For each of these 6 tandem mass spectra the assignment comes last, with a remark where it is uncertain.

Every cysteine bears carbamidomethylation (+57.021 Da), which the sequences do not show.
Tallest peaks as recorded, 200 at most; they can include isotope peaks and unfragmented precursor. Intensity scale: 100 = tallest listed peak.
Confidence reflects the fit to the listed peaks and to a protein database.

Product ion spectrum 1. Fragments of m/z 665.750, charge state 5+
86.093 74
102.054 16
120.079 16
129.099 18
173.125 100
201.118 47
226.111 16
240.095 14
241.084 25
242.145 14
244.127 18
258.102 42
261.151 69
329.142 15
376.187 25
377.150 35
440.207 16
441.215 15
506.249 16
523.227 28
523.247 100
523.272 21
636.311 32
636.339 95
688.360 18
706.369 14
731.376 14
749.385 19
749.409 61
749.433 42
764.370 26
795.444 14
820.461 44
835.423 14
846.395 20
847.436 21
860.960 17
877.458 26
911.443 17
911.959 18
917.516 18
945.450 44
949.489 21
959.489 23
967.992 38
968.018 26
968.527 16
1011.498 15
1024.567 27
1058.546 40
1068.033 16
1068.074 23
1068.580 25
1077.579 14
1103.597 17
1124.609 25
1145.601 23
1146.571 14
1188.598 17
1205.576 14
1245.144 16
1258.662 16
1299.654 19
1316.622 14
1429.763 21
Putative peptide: SIVDYKPNLDLLEQQHQLIQEALIFDNK [fairly confident]
Share of listed intensity explained: 43%
Marked peaks: 102.054 [imm E], 120.079 [imm F], 173.125 [a2], 244.127 [y2-NH3], 261.151 [y2], 329.142 [int QEA], 376.187 [y3], 523.227 [int EQQH], 523.247 [y4], 636.339 [y5], 688.360 [b6-H2O], 706.369 [b6], 749.409 [y6], 820.461 [y7], 949.489 [y8], 1011.498 [b17(2+)], 1068.074 [b18(2+)], 1068.580 [b18(2+) iso1], 1124.609 [b19(2+)], 1145.601 [b10], 1258.662 [b11]

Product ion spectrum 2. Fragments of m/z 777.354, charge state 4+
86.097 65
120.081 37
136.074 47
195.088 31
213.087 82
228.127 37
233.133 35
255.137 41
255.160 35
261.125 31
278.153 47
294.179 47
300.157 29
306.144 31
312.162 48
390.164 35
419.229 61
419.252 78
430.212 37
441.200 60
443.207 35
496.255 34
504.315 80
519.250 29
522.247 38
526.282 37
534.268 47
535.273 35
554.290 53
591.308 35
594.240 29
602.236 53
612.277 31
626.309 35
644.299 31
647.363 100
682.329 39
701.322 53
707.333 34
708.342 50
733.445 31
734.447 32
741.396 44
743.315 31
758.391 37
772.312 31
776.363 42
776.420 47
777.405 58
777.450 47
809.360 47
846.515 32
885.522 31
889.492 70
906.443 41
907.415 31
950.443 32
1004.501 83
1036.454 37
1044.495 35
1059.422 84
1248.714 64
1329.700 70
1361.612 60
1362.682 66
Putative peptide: NSDPETQSSMPDVPYEPDLDIEIDFPR [tentative]
Marked peaks: 86.097 [imm L/I], 120.081 [imm F], 136.074 [imm Y], 390.164 [int PYE], 441.200 [int PDLD], 534.268 [y4], 535.273 [y4 iso1], 647.363 [y5], 758.391 [y6-H2O], 772.312 [b7], 889.492 [y7], 1004.501 [y8], 1059.422 [b10-H2O]

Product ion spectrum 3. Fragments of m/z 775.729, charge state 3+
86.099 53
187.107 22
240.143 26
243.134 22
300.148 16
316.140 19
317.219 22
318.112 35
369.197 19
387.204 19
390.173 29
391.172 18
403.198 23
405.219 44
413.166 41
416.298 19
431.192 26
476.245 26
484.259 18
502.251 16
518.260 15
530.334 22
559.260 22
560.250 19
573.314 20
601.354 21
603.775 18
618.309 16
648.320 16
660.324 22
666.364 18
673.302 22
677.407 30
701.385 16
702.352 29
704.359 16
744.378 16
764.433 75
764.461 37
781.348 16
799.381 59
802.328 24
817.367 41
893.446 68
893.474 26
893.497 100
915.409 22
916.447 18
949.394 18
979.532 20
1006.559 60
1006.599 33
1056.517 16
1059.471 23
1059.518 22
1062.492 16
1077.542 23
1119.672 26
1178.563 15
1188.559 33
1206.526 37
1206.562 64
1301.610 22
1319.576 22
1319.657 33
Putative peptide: EKFPEADPYEIIESFNVVAK [confident]
Share of listed intensity explained: 36%
Marked peaks: 86.099 [imm L/I], 317.219 [y3], 387.204 [b3-H2O], 405.219 [b3], 413.166 [int PEAD], 484.259 [b4-H2O], 530.334 [y5], 603.775 [b10(2+)], 660.324 [b11(2+)], 677.407 [y6], 702.352 [b6], 764.433 [y7], 799.381 [b7-H2O], 817.367 [b7], 893.474 [y8], 1006.559 [y9], 1059.471 [b9-H2O], 1206.526 [b10], 1301.610 [b11-H2O]

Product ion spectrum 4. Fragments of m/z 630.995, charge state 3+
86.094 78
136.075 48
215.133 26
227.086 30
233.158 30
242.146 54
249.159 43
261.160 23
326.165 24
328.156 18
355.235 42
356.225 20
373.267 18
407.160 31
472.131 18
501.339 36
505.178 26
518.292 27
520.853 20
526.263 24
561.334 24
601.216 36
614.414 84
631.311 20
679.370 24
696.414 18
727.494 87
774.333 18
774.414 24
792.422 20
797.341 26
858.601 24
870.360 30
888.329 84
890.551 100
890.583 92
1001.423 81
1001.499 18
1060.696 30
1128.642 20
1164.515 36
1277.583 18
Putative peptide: CVEDPETGLYLLQIIK [fairly confident]
Share of listed intensity explained: 48%
Marked peaks: 86.094 [imm L/I], 136.075 [imm Y], 355.235 [int LLQ], 501.339 [y4], 518.292 [int YLLQ], 601.216 [b5], 614.414 [y5], 727.494 [y6], 888.329 [b8], 890.583 [y7], 1001.423 [b9], 1060.696 [y9], 1277.583 [b11]

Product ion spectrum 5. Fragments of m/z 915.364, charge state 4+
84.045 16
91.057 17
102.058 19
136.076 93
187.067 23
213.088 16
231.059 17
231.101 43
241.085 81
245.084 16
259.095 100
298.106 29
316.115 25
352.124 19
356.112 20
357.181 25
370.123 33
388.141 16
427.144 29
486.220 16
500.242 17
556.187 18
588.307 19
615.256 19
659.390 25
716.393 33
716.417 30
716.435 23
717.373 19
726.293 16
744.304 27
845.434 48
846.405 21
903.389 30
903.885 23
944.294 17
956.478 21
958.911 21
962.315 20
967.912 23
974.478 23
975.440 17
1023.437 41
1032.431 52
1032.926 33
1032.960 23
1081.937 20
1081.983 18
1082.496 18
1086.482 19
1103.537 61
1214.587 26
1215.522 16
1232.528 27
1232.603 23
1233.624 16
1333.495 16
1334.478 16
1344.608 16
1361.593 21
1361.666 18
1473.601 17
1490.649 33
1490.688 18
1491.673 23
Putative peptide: EEIQDEEDDDDYVEEGEEEEEEEEGGLRGEK [confident]
Share of listed intensity explained: 60%
Marked peaks: 84.045 [imm E-H2O], 136.076 [imm Y], 231.059 [int DD], 231.101 [a2], 241.085 [b2-H2O], 259.095 [b2], 298.106 [int EEG-H2O], 316.115 [int EEG], 486.220 [int EIQD], 500.242 [b4], 615.256 [b5], 659.390 [y6], 716.417 [y7], 726.293 [b6-H2O], 744.304 [b6], 845.434 [y8], 903.389 [y16(2+)], 903.885 [y16(2+) iso1], 956.478 [y9-H2O], 958.911 [y17-H2O(2+)], 967.912 [y17(2+)], 974.478 [y9], 1023.437 [y18-H2O(2+)], 1032.431 [y18(2+)], 1032.926 [y18(2+) iso1], 1081.983 [y19(2+)], 1103.537 [y10], 1214.587 [y11-H2O], 1344.608 [y12-NH3], 1361.593 [y12], 1490.649 [y13]

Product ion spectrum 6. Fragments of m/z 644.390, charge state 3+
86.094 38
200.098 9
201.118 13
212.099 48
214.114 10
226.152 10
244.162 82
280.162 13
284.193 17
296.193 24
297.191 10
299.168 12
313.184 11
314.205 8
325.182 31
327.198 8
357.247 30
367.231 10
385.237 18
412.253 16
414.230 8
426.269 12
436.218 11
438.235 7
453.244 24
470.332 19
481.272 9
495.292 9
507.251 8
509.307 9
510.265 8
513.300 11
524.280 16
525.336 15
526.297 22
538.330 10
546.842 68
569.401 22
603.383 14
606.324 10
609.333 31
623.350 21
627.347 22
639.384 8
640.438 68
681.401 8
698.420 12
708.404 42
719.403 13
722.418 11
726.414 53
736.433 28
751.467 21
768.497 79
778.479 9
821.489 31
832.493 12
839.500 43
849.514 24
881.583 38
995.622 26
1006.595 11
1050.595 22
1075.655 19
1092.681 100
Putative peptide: VTIAQGGVLPNIQAVLLPK [confident]
Share of listed intensity explained: 71%
Marked peaks: 86.094 [imm L/I], 244.162 [y2], 296.193 [b3-H2O], 313.184 [int IAQ], 314.205 [b3], 357.247 [y3], 367.231 [b4-H2O], 385.237 [b4], 412.253 [int IQAV], 453.244 [int PNIQ], 470.332 [y4], 495.292 [b5-H2O], 513.300 [b5], 524.280 [int PNIQA], 538.330 [y10-NH3(2+)], 546.842 [y10(2+)], 569.401 [y5], 603.383 [y11(2+)], 609.333 [b7-H2O], 623.350 [int PNIQAV], 627.347 [b7], 640.438 [y6], 698.420 [a8], 708.404 [b8-H2O], 726.414 [b8], 751.467 [y7-NH3], 768.497 [y7], 821.489 [b9-H2O], 839.500 [b9], 881.583 [y8], 995.622 [y9], 1050.595 [b11], 1075.655 [y10-NH3], 1092.681 [y10]

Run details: Sample origin: Homo sapiens. iPSC (585A1) protein digest analysed without prefractionation on a 2-m monolithic silica C18 capillary column, TripleTOF 5600; searched with ProteinPilot, X!Tandem and Comet against UniProt/Swiss-Prot human, 1% FDR. Peptides were generated by digestion with trypsin. Run on TripleTOF 5600.